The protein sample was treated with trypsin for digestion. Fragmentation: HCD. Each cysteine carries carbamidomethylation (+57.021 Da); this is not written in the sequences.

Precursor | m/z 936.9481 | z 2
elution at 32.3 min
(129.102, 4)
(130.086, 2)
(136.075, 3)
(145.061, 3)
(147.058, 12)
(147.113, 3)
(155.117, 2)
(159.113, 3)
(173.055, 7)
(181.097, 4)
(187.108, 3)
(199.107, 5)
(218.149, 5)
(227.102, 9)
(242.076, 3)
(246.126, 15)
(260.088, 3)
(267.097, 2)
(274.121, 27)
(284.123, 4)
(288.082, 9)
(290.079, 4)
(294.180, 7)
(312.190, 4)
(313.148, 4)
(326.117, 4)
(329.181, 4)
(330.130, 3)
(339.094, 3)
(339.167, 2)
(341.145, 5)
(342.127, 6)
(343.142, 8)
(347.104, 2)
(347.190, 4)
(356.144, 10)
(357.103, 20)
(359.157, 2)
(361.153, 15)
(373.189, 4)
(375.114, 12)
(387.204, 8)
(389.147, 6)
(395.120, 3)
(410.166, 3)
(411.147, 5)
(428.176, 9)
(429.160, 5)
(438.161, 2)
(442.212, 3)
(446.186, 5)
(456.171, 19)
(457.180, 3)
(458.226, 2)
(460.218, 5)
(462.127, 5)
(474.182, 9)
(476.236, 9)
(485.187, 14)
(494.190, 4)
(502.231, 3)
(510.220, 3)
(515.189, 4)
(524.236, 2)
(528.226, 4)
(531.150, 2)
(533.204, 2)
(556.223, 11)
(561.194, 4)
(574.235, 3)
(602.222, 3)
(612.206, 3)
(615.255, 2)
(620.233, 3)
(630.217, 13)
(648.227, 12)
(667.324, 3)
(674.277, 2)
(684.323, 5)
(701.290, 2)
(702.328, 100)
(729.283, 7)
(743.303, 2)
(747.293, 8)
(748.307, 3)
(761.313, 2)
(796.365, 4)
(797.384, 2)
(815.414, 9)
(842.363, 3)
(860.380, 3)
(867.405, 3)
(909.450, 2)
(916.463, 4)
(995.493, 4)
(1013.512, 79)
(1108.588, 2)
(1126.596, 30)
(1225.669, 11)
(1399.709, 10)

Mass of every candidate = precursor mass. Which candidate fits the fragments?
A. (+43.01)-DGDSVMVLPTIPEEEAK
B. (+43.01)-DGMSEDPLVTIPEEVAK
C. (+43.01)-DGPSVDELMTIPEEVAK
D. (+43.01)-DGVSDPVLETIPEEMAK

A
Series b and y, matched ions: 13 for A, 3 for B, 2 for C and 2 for D.

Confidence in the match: 0.98
Fragment assignments:
  129.102 y1-H2O
  130.086 y1-NH3
  145.061 internal-GD-CO
  147.113 y1
  159.113 internal-SV-CO
  173.055 internal-GD
  181.097 internal-PT-H2O
  187.108 internal-SV
  199.107 internal-PT
  218.149 y2
  227.102 internal-PE
  242.076 internal-GDS-H2O
  260.088 internal-GDS
  294.180 internal-LPT-H2O
  312.190 internal-LPT
  329.181 y3-H2O
  330.130 internal-EEA
  347.190 y3
  356.144 internal-PEE
  359.157 internal-GDSV
  458.226 y4-H2O
  476.236 y4
  485.187 internal-PEEE
  556.223 internal-PEEEA
  620.233 a6
  630.217 b6-H2O
  648.227 b6
  667.324 internal-PTIPEE
  684.323 y6-H2O
  702.328 y6
  729.283 b7-H2O
  747.293 b7
  815.414 y7
  842.363 b8-H2O
  860.380 b8
  916.463 y8
  995.493 y9-H2O
  1013.512 y9
  1108.588 y10-H2O
  1126.596 y10
  1225.669 y11